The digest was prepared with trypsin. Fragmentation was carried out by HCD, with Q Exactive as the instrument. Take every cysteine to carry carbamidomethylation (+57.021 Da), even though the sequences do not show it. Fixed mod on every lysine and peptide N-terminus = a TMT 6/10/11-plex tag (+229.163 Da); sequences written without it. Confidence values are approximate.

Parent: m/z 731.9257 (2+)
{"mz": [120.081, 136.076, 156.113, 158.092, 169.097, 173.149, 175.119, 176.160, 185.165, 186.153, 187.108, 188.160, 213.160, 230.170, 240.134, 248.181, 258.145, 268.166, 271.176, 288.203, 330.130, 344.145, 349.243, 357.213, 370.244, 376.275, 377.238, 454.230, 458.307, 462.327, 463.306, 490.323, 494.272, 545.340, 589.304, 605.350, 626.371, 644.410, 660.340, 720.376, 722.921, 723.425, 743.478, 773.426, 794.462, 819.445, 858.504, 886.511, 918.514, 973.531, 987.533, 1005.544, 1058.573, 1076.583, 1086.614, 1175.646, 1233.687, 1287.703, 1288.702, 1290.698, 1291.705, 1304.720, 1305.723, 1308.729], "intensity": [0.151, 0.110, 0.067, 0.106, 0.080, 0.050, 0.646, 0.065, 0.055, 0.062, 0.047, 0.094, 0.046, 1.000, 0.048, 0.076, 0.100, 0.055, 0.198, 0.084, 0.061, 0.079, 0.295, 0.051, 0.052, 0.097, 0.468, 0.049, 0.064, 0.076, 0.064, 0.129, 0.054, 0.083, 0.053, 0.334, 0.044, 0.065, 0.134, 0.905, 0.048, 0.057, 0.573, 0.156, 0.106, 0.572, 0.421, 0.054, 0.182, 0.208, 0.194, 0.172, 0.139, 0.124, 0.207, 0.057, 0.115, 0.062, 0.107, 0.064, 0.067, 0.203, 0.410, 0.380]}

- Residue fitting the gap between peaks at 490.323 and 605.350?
  With a residue mass of 115.027, aspartate (D) matches the gap of 115.027.

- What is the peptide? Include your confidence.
  FIDDVVSAVLR - confident

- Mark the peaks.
  230.17  cleaved tag
720.38  b4
175.12  y1
743.48  y7
819.45  b5
377.24  b1
858.50  y8
605.35  b3
349.24  a1
973.53  y9
1086.61  y10
271.18  y2-NH3
987.53  b7-H2O
918.51  b6
1005.54  b7
120.08  Imm-F
1058.57  b8-H2O
490.32  b2
1076.58  b8
158.09  y1-NH3
258.15  internal VSA
288.20  y2
545.34  y5
169.10  internal VS-H2O
344.15  internal IDD
462.33  a2
644.41  y6
458.31  y4
330.13  internal DDV
723.43  parent-H2O^2 M+1
1175.65  b9
185.17  internal VL-CO
370.24  y3-NH3
357.21  internal VVSA
722.92  parent-H2O^2
240.13  internal VSA-H2O
187.11  internal VS
213.16  internal VL

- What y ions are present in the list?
  y1, y2, y4, y5, y6, y7, y8, y9 and y10.

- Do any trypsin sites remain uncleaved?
  Missed sites: 0.

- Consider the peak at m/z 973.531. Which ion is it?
  The peak at m/z 973.531 belongs to y9, i.e. the last 9 residues (DDVVSAVLR), charge 1+.